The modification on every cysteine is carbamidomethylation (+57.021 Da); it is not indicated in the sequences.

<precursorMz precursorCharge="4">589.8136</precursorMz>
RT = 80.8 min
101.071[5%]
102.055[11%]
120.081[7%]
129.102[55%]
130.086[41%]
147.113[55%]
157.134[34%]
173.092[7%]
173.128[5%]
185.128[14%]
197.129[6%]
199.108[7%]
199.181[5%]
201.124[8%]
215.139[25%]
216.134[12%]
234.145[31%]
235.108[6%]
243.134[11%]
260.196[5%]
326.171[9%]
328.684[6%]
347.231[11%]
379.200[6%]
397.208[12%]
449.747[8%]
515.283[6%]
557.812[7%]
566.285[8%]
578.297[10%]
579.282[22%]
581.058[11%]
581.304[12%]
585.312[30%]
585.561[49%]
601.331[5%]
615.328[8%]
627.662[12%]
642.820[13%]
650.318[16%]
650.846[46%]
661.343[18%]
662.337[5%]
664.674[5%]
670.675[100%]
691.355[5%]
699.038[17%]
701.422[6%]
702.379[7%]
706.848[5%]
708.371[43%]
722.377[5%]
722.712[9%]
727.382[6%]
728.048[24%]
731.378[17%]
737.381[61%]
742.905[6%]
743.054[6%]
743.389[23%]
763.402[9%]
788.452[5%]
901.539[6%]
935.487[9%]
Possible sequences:
1. QRQSRLEQEEQQRLAELSK (prob. 99%)
Calculated mass: 2355.2255 Da
Intensity explained: 65%
Bond coverage: 11 of 18
Observed mass: 2355.225 Da
Annotation: 101.071: a1, 102.055: immonium E, 129.102: y1-H2O, 130.086: y1-NH3, 147.113: y1, 157.134: LA-CO internal, 173.128: LS-CO internal, 185.128: LA internal, 201.124: LS internal, 215.139: LE-CO internal, 216.134: y2-H2O, 234.145: y2, 243.134: LE internal, 328.684: b5++, 347.231: y3, 449.747: b7++, 566.285: b13+++, 578.297: b9++, 585.312: precursor-H2O++++, 585.561: precursor-NH3++++, 601.331: y10++, 627.662: b15+++, 642.820: b10++, 670.675: b16+++, 706.848: b11++, 708.371: b17+++, 737.381: b18+++, 743.389: y18+++

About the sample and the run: Sample organism: Homo sapiens. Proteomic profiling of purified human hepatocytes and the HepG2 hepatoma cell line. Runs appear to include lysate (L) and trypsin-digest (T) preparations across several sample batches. Experimental condition: method: Q Exactive, LC-MS/MS. Digestion of the proteins employed trypsin. Note that fragmentation was by HCD.